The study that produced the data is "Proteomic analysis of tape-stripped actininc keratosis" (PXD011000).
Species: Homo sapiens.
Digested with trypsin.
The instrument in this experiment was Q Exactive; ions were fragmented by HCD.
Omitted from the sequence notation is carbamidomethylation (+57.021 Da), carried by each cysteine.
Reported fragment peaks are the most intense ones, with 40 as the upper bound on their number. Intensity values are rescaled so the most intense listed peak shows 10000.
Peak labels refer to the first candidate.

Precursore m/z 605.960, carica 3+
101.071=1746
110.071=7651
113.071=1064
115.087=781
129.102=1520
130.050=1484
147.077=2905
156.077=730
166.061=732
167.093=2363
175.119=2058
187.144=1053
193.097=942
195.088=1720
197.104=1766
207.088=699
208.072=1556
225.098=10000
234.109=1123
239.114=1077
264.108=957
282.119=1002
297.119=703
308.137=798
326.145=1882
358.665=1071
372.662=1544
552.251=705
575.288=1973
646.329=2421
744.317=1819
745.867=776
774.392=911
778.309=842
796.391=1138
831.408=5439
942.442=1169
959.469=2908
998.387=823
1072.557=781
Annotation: imm Q (101.071) | imm H (110.071) | internal GH-CO (167.093) | y1+ (175.119) | internal GH (195.088) | a2+ (197.104) | b2-H2O+ (207.088) | b2+ (225.098) | internal HT (239.114) | internal HSG-H2O (264.108) | internal HSG (282.119) | b3-H2O+ (308.137) | b3+ (326.145) | b7++ (372.662) | y5+ (575.288) | y6+ (646.329) | b7+ (744.317) | y14++ (745.867) | y7+ (774.392) | y15++ (796.391) | y8+ (831.408) | y9-NH3+ (942.442) | y9+ (959.469) | y10+ (1072.557)
Leading candidate: SHTHSGHIQGQAGSQQR
Confidence in the match: 0.99
Close rivals: none
Mods: none
Chemical formula: C72H114N30O26
Theoretical neutral mass: 1814.8521 Da
Explained intensity: 75%
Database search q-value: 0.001
From protein: Filaggrin-2 (FLG2, Q5D862)
Location: 2268-2284
Taxon: Homo sapiens
Measured neutral mass: 1814.858 Da